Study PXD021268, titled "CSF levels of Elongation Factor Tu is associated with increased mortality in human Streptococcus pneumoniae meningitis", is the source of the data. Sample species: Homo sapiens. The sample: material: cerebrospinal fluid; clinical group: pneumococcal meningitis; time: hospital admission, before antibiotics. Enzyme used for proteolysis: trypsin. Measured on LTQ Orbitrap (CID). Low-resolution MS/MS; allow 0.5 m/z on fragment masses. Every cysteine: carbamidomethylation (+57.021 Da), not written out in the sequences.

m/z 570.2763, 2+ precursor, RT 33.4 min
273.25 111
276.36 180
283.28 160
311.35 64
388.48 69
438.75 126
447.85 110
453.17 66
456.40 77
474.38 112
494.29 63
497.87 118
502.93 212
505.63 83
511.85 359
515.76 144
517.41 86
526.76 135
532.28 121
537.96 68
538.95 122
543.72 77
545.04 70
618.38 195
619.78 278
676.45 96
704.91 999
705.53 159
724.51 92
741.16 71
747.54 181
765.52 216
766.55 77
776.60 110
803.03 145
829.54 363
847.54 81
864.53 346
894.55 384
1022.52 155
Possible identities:
1. KFPSGTFEQV (0.99)
Mods: none; Cleavages seen: 6 of 9; Protein match: Vitamin D-binding protein (GC, P02774); Species: Homo sapiens; Observed mass: 1138.538 Da
Annotation: 894.55 -> b8; 511.85 -> b9 2+; 864.53 -> y8; 765.52 -> b7; 618.38 -> b6; 747.54 -> b7-H2O; 276.36 -> b2; 1022.52 -> b9; 447.85 -> b8 2+; 517.41 -> b5; 847.54 -> y8-NH3; 766.55 -> b7 M+1